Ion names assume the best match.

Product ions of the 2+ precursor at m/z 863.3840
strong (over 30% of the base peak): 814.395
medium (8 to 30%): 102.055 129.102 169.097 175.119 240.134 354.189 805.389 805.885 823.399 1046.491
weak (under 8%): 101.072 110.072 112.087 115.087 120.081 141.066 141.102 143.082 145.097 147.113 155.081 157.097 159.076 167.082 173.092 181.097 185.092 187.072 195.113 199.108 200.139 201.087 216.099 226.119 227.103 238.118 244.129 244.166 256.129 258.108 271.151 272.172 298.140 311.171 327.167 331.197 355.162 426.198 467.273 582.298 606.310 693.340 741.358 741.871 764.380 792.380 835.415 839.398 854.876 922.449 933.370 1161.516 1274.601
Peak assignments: -
Candidate: none found

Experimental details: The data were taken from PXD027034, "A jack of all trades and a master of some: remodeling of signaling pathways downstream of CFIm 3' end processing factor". The sample was obtained from Homo sapiens. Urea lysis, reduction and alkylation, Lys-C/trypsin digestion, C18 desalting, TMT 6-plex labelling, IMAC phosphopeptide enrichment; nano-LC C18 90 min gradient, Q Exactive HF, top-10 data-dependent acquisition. Sample details: material: cultured cells (cell line). Source instrument: Q Exactive HF.